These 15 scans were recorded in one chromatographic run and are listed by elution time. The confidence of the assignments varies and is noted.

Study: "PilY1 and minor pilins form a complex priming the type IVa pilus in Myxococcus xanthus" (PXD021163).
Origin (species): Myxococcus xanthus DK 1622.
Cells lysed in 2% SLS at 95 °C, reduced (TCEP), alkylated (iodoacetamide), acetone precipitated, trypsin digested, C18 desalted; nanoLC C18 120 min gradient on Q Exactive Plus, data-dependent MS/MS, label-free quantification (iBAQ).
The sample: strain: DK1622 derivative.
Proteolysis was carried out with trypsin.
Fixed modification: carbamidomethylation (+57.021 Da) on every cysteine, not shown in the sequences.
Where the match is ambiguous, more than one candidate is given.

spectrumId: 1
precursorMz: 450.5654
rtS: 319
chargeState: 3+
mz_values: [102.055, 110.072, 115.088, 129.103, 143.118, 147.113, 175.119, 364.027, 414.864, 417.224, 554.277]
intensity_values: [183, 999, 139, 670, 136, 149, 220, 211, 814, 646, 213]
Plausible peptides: {"RPYPPGQHGQGR": "90%"}
Formula: C58H88N22O16
Peak identities:
- H immonium, 110.07
- b3, 417.22
- y1, 175.12
- y5, 554.28

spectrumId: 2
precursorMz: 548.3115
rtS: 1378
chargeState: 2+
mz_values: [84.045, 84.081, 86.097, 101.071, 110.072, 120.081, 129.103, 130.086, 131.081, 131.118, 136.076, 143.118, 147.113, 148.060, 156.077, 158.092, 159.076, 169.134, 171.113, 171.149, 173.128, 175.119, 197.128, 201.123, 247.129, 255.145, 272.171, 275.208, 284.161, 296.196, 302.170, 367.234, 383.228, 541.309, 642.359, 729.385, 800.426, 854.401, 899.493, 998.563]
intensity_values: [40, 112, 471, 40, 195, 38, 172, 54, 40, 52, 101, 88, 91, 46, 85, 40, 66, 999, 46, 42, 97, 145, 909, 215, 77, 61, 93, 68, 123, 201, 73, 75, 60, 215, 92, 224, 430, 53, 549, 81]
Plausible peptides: {"PVVASTPATPR": "90%"}
Formula: C48H82N14O15
Peak identities:
- a2, 169.13
- b2, 197.13
- y9, 899.49
- y8, 800.43
- y7, 729.39
- y5, 541.31
- b3, 296.20
- y1, 175.12
- y2, 272.17
- y6, 642.36
- VA-CO internal, 143.12
- y10, 998.56
- b4, 367.23
- AS internal, 159.08
- y2-NH3, 255.15
- VA internal, 171.11
- AS-CO internal, 131.08
- y1-NH3, 158.09

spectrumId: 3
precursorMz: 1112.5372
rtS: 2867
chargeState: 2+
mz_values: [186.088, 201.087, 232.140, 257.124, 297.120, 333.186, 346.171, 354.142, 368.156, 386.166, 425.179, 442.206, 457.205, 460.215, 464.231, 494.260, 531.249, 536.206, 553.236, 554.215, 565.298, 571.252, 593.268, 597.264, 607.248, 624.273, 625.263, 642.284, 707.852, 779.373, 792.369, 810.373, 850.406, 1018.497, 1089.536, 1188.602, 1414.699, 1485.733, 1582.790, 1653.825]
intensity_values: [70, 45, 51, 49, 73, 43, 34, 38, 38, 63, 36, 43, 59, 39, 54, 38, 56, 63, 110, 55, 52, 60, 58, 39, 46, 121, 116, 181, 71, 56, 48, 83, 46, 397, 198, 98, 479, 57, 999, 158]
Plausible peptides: {"AEGQGQAPAPEVAPAASVEMTGR": "99%"}
Formula: C92H150N28O34S
Peak identities:
- y16, 1582.79
- y14, 1414.70
- y10, 1018.50
- y11, 1089.54
- b7, 642.28
- y17, 1653.83
- b7-H2O, 624.27
- b7-NH3, 625.26
- b6-H2O, 553.24
- y12, 1188.60
- b9, 810.37
- y14 2+, 707.85
- GQ internal, 186.09
- b4, 386.17
- b6, 571.25
- y5, 593.27
- y15, 1485.73
- y7, 779.37
- b6-NH3, 554.22
- y4, 464.23
- PAPEVA internal, 565.30
- y2, 232.14
- GQA internal, 257.12
- b9-H2O, 792.37
- y8, 850.41
- b2, 201.09
- y3, 333.19
- PAPEV internal, 494.26
- b4-H2O, 368.16
- b5-H2O, 425.18

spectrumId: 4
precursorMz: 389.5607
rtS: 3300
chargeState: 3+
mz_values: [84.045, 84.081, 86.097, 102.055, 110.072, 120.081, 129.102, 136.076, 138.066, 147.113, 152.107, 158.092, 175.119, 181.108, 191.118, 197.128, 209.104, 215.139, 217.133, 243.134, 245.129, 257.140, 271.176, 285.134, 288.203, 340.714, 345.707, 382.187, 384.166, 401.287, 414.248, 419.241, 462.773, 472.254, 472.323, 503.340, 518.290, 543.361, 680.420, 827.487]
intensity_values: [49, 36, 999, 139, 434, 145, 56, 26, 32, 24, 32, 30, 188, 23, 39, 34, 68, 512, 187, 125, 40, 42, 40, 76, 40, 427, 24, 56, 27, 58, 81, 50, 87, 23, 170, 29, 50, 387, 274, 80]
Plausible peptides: {"LEPFHAALLR": "99%"}
Formula: C55H87N15O13
Peak identities:
- L/I immonium, 86.10
- a2, 215.14
- H immonium, 110.07
- y6 2+, 340.71
- y5, 543.36
- y6, 680.42
- y1, 175.12
- PF-CO internal, 217.13
- y4, 472.32
- F immonium, 120.08
- E immonium, 102.06
- b2, 243.13
- y8 2+, 462.77
- y7 2+, 414.25
- y7, 827.49
- FH internal, 285.13
- HA internal, 209.10
- y3, 401.29
- PFH internal, 382.19
- y9-H2O 2+, 518.29
- E-H2O immonium, 84.05
- FH-CO internal, 257.14
- y2-NH3, 271.18
- PF internal, 245.13
- y2, 288.20
- y1-NH3, 158.09
- HA-CO internal, 181.11

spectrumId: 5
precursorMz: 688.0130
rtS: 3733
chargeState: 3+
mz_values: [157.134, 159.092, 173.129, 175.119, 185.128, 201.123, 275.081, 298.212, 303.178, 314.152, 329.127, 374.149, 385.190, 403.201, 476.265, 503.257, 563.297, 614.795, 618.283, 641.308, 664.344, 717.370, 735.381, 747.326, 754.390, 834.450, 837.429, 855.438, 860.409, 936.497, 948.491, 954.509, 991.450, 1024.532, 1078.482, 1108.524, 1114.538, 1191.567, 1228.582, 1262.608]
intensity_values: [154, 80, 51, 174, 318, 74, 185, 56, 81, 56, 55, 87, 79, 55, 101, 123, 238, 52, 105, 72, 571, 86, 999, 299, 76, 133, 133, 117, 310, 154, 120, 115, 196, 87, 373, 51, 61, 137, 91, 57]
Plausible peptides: {"LGMTHTLTVCNVATSAMVR": "99%"}
Formula: C85H148N26O27S3
Peak identities:
- y7, 735.38
- y6, 664.34
- y5, 563.30
- CN internal, 275.08
- y1, 175.12
- b9-H2O, 936.50
- y8, 834.45
- b8-H2O, 837.43
- y9, 948.49
- b8, 855.44
- b9, 954.51
- y4, 476.27
- b11, 1228.58
- VCN internal, 374.15
- y7-H2O, 717.37
- b4-H2O, 385.19
- b7, 754.39
- TV internal, 201.12
- b6, 641.31
- b10, 1114.54
- b4, 403.20
- b11 2+, 614.80
- y10, 1108.52
- TV-CO internal, 173.13
Further peaks fit a co-eluting peptide: IALSMIEDAEQR (2+, m/z 688.35): b2 185.13, b3 298.21, y2 303.18, y4 503.26, y5 618.28, y6 747.33, y7 860.41, y8 991.45, y9 1078.48, y10 1191.57, y11 1262.61

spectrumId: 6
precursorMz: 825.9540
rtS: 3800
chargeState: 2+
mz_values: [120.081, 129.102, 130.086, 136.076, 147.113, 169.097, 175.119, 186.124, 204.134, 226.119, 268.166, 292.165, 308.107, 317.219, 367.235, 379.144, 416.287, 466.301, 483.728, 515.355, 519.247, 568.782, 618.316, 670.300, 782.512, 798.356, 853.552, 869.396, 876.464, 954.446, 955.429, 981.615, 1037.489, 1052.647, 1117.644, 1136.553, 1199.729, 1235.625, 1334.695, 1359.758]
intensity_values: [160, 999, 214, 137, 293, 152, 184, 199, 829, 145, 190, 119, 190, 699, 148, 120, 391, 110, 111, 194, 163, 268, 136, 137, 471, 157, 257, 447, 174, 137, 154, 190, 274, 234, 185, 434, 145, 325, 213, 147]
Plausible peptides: {"KYCFAQAPAVVVLGK": "99%"}
Formula: C77H123N19O19S
Peak identities:
- y1-H2O, 129.10
- y2, 204.13
- y3, 317.22
- y8, 782.51
- b7, 869.40
- b10, 1136.55
- y4, 416.29
- b11, 1235.63
- y1, 147.11
- b9, 1037.49
- b10 2+, 568.78
- y9, 853.55
- y11, 1052.65
- y1-NH3, 130.09
- b12, 1334.70
- y2-H2O, 186.12
- y5, 515.36
- CF internal, 308.11
- y10, 981.62
- PAV internal, 268.17
- b9 2+, 519.25
- F immonium, 120.08
- b6, 798.36
- AP internal, 169.10
- PAVV internal, 367.24
- y13, 1359.76
- b5, 670.30
- Y immonium, 136.08
- b11 2+, 618.32
- CFA internal, 379.14
- b2, 292.17
- b8 2+, 483.73
- PAVVV internal, 466.30

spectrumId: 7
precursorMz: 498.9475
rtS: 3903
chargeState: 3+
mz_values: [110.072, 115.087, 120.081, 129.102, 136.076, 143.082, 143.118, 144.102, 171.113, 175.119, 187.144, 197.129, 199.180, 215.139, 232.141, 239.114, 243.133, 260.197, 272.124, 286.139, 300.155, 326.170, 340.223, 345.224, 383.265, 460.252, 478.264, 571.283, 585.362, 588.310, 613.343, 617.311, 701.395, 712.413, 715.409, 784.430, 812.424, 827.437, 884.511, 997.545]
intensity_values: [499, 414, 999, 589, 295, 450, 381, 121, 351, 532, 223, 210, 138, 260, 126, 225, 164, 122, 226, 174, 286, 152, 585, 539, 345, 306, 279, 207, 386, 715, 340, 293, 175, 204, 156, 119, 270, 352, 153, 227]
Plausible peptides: {"AAELLGIDVSTIHR": "99%"}
Formula: C65H111N19O21
Peak identities:
- y1, 175.12
- H immonium, 110.07
- b2, 143.08
- a2, 115.09
- y7, 827.44
- y5, 613.34
- y9, 997.55
- b3, 272.12
- y6, 712.41
- GID internal, 286.14

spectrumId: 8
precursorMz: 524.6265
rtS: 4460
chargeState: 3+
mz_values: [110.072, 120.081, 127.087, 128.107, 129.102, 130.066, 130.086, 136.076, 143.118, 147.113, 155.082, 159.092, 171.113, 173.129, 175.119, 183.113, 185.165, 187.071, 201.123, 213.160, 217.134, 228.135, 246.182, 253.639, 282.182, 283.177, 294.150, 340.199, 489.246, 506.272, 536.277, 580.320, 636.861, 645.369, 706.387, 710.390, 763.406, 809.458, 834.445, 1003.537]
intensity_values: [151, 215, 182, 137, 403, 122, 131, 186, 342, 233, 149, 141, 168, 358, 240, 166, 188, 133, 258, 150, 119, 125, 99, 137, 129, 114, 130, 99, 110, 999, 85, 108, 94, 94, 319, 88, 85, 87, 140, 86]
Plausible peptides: {"GPGKVWLQSLPFSR": "90%"}
Formula: C74H114N20O18
Peak identities:
- y4, 506.27
- y6, 706.39
- y1, 175.12
- F immonium, 120.08
- a2, 127.09
- b2, 155.08
- W immonium, 159.09
- y7, 834.45
- y4 2+, 253.64
- PGK internal, 283.18
- y4-NH3, 489.25
- b4, 340.20

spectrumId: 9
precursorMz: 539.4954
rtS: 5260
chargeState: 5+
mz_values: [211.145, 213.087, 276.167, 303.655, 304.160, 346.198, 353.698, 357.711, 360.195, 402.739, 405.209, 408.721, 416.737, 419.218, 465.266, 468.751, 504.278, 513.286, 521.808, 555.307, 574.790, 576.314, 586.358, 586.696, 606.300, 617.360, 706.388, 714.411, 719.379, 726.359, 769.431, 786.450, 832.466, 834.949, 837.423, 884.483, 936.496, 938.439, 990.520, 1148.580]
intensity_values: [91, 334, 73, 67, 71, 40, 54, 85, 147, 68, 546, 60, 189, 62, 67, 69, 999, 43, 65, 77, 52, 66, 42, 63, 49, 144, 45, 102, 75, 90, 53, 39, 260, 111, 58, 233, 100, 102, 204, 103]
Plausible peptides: {"AGKPHDLLPLSGLTHMVPDPLVTER": "99%"}
Formula: C120H197N33O35S
Peak identities:
- y4, 504.28
- y3, 405.21
- PD internal, 213.09
- b8, 832.47
- b17 2+, 884.48
- b19 2+, 990.52
- b8 2+, 416.74
- b7 2+, 360.20
- y5, 617.36
- b16 2+, 834.95
- y6, 714.41
- LP internal, 211.15
- y6 2+, 357.71
- b7, 719.38
- y2, 304.16
- b6 2+, 303.66
- b9 2+, 465.27
- PHDLL internal, 576.31
- b10 2+, 521.81
- b15 2+, 769.43
- b6, 606.30
- y9 2+, 513.29

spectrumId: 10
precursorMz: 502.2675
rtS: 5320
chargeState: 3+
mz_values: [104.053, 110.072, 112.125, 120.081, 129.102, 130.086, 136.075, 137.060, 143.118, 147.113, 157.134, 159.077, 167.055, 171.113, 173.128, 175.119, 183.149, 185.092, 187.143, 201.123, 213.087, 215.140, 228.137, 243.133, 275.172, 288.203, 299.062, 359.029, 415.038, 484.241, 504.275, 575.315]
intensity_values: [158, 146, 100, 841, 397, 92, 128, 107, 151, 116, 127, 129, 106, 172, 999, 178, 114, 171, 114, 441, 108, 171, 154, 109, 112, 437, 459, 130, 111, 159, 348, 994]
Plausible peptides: {"SLEEGLSTLASELR": "90%"}
Formula: C63H109N17O25
Peak identities:
- a2, 173.13
- y5, 575.32
- b2, 201.12
- y2, 288.20
- y4, 504.28
- y1, 175.12
- GL internal, 171.11
- TL internal, 215.14
- GL-CO internal, 143.12
- AS internal, 159.08
- TL-CO internal, 187.14
- LE internal, 243.13

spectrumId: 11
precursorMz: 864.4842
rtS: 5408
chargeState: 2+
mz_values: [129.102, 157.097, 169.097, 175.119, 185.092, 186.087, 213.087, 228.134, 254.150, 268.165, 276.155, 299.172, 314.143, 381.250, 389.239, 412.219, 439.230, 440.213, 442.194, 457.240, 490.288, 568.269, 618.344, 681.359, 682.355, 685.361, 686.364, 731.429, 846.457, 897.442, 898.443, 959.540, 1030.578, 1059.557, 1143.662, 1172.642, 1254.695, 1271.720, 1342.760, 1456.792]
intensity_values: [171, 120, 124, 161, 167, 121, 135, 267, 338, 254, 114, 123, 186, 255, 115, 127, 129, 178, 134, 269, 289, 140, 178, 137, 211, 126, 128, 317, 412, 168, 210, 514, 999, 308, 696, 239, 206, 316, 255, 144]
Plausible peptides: {"GTLNAQLALDLQTLEK": "99%"}
Formula: C75H130N20O26
Peak identities:
- y9, 1030.58
- y10, 1143.66
- y8, 959.54
- y7, 846.46
- b3-H2O, 254.15
- y6, 731.43
- y11, 1271.72
- y4, 490.29
- b5, 457.24
- LN internal, 228.13
- y12, 1342.76
- y11-NH3, 1254.70
- NAQ internal, 314.14
- y5, 618.34
- b5-NH3, 440.21
- y1-H2O, 129.10
- y13, 1456.79
- b6-NH3, 568.27
- b7-NH3, 681.36
- b5-H2O, 439.23
- LNA internal, 299.17
- NA internal, 186.09
- y3, 389.24
- y2, 276.16

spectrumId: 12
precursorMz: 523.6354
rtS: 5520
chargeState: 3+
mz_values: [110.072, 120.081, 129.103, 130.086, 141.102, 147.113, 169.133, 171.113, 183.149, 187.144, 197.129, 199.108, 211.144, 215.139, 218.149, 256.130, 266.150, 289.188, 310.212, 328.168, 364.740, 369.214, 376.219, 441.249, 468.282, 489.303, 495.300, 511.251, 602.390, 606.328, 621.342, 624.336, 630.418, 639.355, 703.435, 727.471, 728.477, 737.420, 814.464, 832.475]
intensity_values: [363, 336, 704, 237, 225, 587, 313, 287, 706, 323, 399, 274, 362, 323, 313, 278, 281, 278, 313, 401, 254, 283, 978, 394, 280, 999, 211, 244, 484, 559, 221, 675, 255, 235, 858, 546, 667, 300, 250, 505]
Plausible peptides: {"LPPASGTLETLLSAAK": "99%"}
Formula: C70H121N17O23
Peak identities:
- y5, 489.30
- y4, 376.22
- y7, 703.44
- a2, 183.15
- y1-H2O, 129.10
- b7, 624.34
- y1, 147.11
- b7-H2O, 606.33
- y8, 832.48
- y6, 602.39
- TL-H2O internal, 197.13
- b2, 211.14
- TL internal, 215.14
- TL-CO internal, 187.14
- y2, 218.15
- b8, 737.42
- PPA internal, 266.15
- PAS internal, 256.13
- y3, 289.19
- y8-H2O, 814.46
- PPASGT internal, 511.25
- y1-NH3, 130.09
Further peaks fit a co-eluting peptide: MPVIPTVTPTGLVLK (3+, m/z 522.65): b3 328.17, y6 630.42, b6 639.36, y7 727.47

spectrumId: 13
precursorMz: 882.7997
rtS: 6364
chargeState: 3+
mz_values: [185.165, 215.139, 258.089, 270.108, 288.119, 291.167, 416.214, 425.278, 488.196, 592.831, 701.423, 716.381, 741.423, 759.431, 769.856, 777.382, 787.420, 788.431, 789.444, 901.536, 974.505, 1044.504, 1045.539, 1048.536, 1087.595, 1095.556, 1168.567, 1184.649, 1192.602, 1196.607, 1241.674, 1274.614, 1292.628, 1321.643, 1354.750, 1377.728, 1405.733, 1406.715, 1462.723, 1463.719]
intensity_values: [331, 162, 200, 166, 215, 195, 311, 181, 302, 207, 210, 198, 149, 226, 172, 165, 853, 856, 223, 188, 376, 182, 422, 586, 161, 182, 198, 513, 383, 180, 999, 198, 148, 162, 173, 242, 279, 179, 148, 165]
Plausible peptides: {"FRGQVGAAPCFTIGPDALSGLAEALK": "45%", "FRGQVGAAPCFTLGPDALSGLAEALK": "45%"}
These differ only by I and L, which have the same mass.
Peak identities, taking the likeliest candidate:
- y13, 1241.67
- b8, 787.42
- y12, 1184.65
- a8, 759.43
- y7, 701.42
- y12 2+, 592.83
- b12-H2O, 1274.61
- b7, 716.38
- y9, 901.54
- b10, 1044.50
- y14, 1354.75
- GPD internal, 270.11
- b14 13C, 1463.72
- y11, 1087.60
- b14, 1462.72
- b12, 1292.63

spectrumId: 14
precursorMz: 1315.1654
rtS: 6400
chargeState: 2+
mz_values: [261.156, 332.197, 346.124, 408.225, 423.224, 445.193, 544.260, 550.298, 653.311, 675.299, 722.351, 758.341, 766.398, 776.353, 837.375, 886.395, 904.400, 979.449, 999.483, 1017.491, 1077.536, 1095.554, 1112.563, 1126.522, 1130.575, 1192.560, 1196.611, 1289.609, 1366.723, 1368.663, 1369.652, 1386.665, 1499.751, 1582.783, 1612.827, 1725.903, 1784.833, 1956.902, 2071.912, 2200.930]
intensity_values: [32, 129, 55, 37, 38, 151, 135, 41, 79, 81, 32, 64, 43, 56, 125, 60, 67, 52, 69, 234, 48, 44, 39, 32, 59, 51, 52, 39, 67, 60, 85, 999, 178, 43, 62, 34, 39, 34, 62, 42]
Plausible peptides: {"DTEVVMTQLILPPDANNLDAAFGGK": "99%"}
Formula: C115H185N29O39S
Peak identities:
- y14, 1386.67
- b9, 1017.49
- y15, 1499.75
- b4, 445.19
- b5, 544.26
- y14-NH3, 1369.65
- b6, 675.30
- b9-H2O, 999.48
- b8, 904.40
- b7-H2O, 758.34
- y16, 1612.83
- b8-H2O, 886.40
- y14-H2O, 1368.66
- b10, 1130.58
- b7, 776.35
- b3, 346.12
- y12, 1192.56
- y11, 1077.54
- y6, 550.30
- y13, 1289.61
- b10-H2O, 1112.56
- LPPD internal, 423.22
- y4, 408.23
- y17, 1725.90
- y3, 261.16

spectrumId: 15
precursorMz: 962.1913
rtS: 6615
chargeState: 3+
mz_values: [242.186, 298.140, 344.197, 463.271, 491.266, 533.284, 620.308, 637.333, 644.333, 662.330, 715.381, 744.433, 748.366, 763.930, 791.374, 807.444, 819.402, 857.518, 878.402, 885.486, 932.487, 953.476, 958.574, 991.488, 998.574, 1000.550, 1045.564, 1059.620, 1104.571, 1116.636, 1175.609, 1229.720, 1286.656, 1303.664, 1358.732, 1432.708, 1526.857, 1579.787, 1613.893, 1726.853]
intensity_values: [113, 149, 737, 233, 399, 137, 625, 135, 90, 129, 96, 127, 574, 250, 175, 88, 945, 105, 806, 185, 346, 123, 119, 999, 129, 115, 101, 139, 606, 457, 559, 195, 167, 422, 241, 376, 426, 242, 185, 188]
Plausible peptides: {"IKAMEAAGILMAASPAELGTTLQEALKR": "99%"}
Formula: C125H218N34O39S2
Peak identities:
- y10, 1116.64
- y14, 1526.86
- y14 2+, 763.93
- b14, 1358.73
- y11, 1229.72
- b9, 885.49
- y15, 1613.89
- y25 2+, 1286.66
- PAE internal, 298.14
- y9, 1059.62
- b10, 998.57
- y6, 744.43
- y8, 958.57
- y19 2+, 1000.55
- b2, 242.19
- y7, 857.52
- b7, 715.38
- b6, 644.33
- y15 2+, 807.44